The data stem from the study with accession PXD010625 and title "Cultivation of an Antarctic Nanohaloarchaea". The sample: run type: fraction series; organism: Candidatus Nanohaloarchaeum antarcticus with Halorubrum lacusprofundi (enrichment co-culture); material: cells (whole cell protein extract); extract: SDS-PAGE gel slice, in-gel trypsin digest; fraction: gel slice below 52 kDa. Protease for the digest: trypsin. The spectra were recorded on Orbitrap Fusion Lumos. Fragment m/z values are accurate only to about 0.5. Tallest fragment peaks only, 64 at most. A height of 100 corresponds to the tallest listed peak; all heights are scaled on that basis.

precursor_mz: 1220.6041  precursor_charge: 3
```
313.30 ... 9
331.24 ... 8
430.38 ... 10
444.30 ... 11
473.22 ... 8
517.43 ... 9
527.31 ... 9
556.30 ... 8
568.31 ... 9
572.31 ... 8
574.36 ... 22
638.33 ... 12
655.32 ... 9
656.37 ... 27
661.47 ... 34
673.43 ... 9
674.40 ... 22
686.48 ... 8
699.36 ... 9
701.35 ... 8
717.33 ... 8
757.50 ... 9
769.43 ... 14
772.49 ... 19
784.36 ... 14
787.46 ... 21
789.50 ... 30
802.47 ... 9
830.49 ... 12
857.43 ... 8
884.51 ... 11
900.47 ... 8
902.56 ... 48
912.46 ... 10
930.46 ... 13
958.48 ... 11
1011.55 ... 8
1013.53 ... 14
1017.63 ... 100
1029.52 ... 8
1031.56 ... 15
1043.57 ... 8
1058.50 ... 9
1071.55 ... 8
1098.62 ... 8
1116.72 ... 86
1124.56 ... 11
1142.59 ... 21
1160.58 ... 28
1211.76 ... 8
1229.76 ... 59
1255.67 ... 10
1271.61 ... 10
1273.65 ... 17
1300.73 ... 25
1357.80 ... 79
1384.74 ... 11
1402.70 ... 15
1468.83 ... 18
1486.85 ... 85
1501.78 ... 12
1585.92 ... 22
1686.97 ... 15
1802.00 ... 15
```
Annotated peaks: 331.24 -> b3; 430.38 -> y4; 444.30 -> b4; 517.43 -> y5; 527.31 -> b5-H2O; 556.30 -> y6-H2O; 574.36 -> y6; 656.37 -> b6-H2O; 661.47 -> y7; 674.40 -> b6; 769.43 -> b7-H2O; 772.49 -> y8-NH3; 787.46 -> b7; 789.50 -> y8; 884.51 -> b8-H2O or y9-H2O; 902.56 -> y9; 1013.53 -> b9-H2O; 1017.63 -> y10; 1031.56 -> b9; 1098.62 -> y11-H2O; 1116.72 -> y11; 1142.59 -> b10-H2O; 1160.58 -> b10; 1211.76 -> y12-H2O; 1229.76 -> y12; 1255.67 -> b11-H2O; 1273.65 -> b11; 1300.73 -> y13; 1357.80 -> y14; 1384.74 -> b12-H2O; 1402.70 -> b12; 1468.83 -> y15-H2O; 1486.85 -> y15; 1501.78 -> b13; 1585.92 -> y16; 1686.97 -> y17; 1802.00 -> y18
Sequence: TTQITEIDEEIEVGDNADTVEGALVDIQSGSGLIK
Estimated confidence: near certain, 99%
Precursor error: -1.2 ppm
Observed mass: 3658.790 Da